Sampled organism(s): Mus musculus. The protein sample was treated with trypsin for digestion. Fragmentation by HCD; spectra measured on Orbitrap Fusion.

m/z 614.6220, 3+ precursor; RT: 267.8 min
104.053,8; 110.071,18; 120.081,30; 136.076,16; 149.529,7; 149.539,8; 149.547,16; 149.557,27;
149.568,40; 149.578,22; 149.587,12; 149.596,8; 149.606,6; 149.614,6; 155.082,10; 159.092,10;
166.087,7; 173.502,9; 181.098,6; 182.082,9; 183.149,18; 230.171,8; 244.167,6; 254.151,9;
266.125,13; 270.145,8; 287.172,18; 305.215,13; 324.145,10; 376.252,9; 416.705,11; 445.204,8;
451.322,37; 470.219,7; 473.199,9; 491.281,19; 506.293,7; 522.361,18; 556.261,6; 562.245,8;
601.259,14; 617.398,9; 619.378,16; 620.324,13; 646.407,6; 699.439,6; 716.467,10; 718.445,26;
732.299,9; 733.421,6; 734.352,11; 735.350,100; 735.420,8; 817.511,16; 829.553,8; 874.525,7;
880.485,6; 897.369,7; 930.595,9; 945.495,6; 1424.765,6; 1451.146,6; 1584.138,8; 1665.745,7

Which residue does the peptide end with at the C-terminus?
F (phenylalanine).

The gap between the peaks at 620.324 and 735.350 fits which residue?
Subtraction gives 115.026, which matches the residue mass of aspartate (D) (115.027).

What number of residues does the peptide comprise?
13 amino acid residues.

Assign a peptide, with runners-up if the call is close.
[TMTpro]-ADEDPIMGFHQMF
Reliability: confident
Runners-up: none

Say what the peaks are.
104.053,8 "imm(M)"; 110.071,18 "imm(H)"; 120.081,30 "imm(F)"; 136.076,16 "?"; 149.529,7 "?"; 149.539,8 "?"; 149.547,16 "?"; 149.557,27 "?";
149.568,40 "?"; 149.578,22 "?"; 149.587,12 "?"; 149.596,8 "?"; 149.606,6 "?"; 149.614,6 "?"; 155.082,10 "?"; 159.092,10 "?";
166.087,7 "y(1)"; 173.502,9 "?"; 181.098,6 "?"; 182.082,9 "?"; 183.149,18 "?"; 230.171,8 "?"; 244.167,6 "?"; 254.151,9 "?";
266.125,13 "?"; 270.145,8 "?"; 287.172,18 "?"; 305.215,13 "intact tag"; 324.145,10 "?"; 376.252,9 "b(1)"; 416.705,11 "?"; 445.204,8 "?";
451.322,37 "?"; 470.219,7 "int. GFHQ"; 473.199,9 "int. MGFH"; 491.281,19 "b(2)"; 506.293,7 "?"; 522.361,18 "?"; 556.261,6 "?"; 562.245,8 "y(4)";
601.259,14 "?"; 617.398,9 "?"; 619.378,16 "?"; 620.324,13 "b(3)"; 646.407,6 "?"; 699.439,6 "?"; 716.467,10 "?"; 718.445,26 "?";
732.299,9 "?"; 733.421,6 "?"; 734.352,11 "?"; 735.350,100 "b(4)"; 735.420,8 "?"; 817.511,16 "?"; 829.553,8 "?"; 874.525,7 "?";
880.485,6 "?"; 897.369,7 "y(7)"; 930.595,9 "?"; 945.495,6 "b(6)"; 1424.765,6 "?"; 1451.146,6 "?"; 1584.138,8 "?"; 1665.745,7 "?"